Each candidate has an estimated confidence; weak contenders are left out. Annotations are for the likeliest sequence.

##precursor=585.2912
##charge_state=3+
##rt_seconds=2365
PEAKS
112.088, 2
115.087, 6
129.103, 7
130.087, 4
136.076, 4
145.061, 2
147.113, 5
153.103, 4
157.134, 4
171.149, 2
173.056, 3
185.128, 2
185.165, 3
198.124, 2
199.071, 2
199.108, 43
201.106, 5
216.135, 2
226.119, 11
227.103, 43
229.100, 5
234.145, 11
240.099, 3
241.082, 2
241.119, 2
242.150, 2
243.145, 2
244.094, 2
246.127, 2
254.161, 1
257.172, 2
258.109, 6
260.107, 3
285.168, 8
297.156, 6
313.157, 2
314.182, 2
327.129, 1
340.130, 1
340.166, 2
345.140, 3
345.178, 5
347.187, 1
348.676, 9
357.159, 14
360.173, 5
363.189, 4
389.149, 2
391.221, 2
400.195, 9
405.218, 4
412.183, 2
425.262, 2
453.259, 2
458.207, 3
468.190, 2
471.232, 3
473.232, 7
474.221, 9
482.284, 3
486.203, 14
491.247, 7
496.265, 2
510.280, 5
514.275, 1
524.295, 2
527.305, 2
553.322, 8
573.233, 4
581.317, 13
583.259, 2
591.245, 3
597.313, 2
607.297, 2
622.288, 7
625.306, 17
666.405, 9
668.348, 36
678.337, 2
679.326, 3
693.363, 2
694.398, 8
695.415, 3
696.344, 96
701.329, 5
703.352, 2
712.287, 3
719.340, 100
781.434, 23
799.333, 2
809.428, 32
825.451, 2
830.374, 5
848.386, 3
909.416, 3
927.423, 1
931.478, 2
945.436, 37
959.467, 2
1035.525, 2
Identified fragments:
* 112.088 = immonium R-NH3
* 129.103 = y1-H2O+
* 130.087 = y1-NH3+
* 145.061 = a2+
* 147.113 = y1+
* 157.134 = int AL-CO
* 173.056 = b2+
* 185.128 = int AL
* 198.124 = int PQ-CO
* 199.108 = int PE-CO
* 201.106 = int PM-CO
* 216.135 = y2-H2O+
* 226.119 = int PQ
* 227.103 = int PE
* 229.100 = int PM
* 234.145 = y2+
* 240.099 = int QE-H2O
* 244.094 = b3+
* 246.127 = y4++
* 254.161 = int RP
* 258.109 = int QE
* 260.107 = int MQ
* 285.168 = int GAR
* 297.156 = int PQA
* 313.157 = b6++
* 327.129 = int QES-H2O
* 340.166 = b7-NH3++
* 345.140 = int QES
* 345.178 = y3-H2O+
* 348.676 = b7++
* 357.159 = int PMQ
* 360.173 = y6++
* 363.189 = y3+
* 389.149 = int MQE
* 400.195 = b4+
* 405.218 = b8++
* 453.259 = int ARPQ
* 473.232 = y4-H2O+
* 474.221 = y4-NH3+
* 486.203 = int EPMQ
* 491.247 = y4+
* 573.233 = int PMQES
* 583.259 = int PEPMQ
* 597.313 = a6+
* 607.297 = b6-H2O+
* 622.288 = y5+
* 625.306 = b6+
* 668.348 = a7+
* 678.337 = b7-H2O+
* 696.344 = b7+
* 701.329 = y6-H2O+
* 719.340 = y6+
* 781.434 = a8+
* 809.428 = b8+
* 830.374 = y7-H2O+
* 848.386 = y7+
* 927.423 = y8-H2O+
* 945.436 = y8+
* 1035.525 = b10+
Peptide: DGARPQALPEPMQESK
Chance of being right: 0.99
Calculated monoisotopic mass: 1752.8465 Da
Source protein: Chromogranin-A (CHGA, P10645)
Position in protein: 147-162
Measured neutral mass: 1752.852 Da

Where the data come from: The sample was sourced from Homo sapiens. Acquired with HCD fragmentation.